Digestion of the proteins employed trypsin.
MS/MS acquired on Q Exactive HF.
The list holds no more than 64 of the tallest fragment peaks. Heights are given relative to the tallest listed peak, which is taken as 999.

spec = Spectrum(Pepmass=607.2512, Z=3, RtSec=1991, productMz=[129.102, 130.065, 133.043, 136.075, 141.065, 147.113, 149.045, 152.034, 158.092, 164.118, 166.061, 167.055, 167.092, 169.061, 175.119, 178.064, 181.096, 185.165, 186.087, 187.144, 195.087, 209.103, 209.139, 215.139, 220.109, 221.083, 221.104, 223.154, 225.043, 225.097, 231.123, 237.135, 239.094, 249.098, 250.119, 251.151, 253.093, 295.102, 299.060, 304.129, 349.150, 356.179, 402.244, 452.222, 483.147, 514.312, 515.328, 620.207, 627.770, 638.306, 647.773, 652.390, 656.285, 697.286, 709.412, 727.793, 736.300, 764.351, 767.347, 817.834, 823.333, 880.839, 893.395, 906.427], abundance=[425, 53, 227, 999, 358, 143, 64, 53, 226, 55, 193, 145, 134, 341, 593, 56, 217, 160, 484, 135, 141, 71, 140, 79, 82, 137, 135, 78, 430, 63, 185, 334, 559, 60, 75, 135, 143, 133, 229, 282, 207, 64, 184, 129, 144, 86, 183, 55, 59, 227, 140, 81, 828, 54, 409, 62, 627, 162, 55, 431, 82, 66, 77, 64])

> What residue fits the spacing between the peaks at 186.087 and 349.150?
The residue matching the gap of 163.063 is tyrosine (Y), residue mass 163.063.

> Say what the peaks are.
175.12 -> y1 +R, 452.22 -> y3 +YN, 638.31 -> y4 +W, 767.35 -> y5 +E, 627.77 -> y9²⁺, 656.29 -> y10²⁺ +G, 736.30 -> y11²⁺ +C[Carbamidomethyl], 817.83 -> y12²⁺ +Y, 186.09 -> b2 +AN, 349.15 -> b3 +Y, 906.43 -> y6-NH3, 647.77 -> y10-NH3²⁺, 727.79 -> y11-NH3²⁺, 169.06 -> b2-NH3, 158.09 -> a2, 133.04 -> imm. C(cam), 136.08 -> imm. Y

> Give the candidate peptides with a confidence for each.
ANYC[Carbamidomethyl]GGC[Carbamidomethyl]NREWYNR
Assignment confidence: 99%
Close rivals: none in contention

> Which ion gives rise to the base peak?
The identity of the m/z 136.075 peak is imm. Y: the immonium ion of tyrosine.

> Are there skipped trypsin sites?
1 in total, after R9.

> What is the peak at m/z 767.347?
Assignment for m/z 767.347: y5, i.e. the last 5 residues (EWYNR), charge 1+.